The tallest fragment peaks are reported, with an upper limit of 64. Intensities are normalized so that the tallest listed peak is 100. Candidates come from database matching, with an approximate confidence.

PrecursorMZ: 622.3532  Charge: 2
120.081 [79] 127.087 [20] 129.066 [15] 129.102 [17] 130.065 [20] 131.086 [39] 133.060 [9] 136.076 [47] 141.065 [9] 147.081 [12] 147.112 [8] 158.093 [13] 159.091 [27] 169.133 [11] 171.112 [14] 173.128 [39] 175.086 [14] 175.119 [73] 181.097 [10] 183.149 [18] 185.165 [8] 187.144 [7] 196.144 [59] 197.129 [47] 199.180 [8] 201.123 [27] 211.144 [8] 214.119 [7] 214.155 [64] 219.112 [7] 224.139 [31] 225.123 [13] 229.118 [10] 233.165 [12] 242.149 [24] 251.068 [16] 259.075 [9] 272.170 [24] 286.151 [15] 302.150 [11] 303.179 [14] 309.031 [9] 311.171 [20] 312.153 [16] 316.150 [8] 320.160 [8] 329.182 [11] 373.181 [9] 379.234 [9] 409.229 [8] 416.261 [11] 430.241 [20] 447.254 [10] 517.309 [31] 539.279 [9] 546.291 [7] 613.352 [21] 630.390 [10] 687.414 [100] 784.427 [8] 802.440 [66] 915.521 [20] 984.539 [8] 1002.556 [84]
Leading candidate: QLSLDGLTLQR
Reliability: 99%
Modified residues: none
Chemical formula: C53H94N16O18
Theoretical neutral mass: 1242.6932 Da
Mass error: -1.1 ppm
Matched intensity: 54%
Cleavages seen: 9 of 10
Organism: Salpingoeca rosetta
Precursor neutral mass: 1242.692 Da
Residues whose order the peaks leave open: Q1-L2
Peak annotations:
158.093 y1-NH3
171.112 int(GL)
173.128 int(LS-CO)
175.119 y1
201.123 int(LS)
214.155 a2
224.139 b2-H2O
225.123 b2-NH3
229.118 int(LD)
242.149 b2
286.151 y2-NH3
303.179 y2
311.171 b3-H2O
312.153 b3-NH3
316.150 int(SLD)
329.182 b3
416.261 y3
517.309 y4
539.279 b5-H2O
613.352 precursor-H2O++
630.390 y5
687.414 y6
784.427 y7-H2O
802.440 y7
915.521 y8
984.539 y9-H2O
1002.556 y9

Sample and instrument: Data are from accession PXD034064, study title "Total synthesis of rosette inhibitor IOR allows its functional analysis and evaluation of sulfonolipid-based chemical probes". Protein cleavage by trypsin.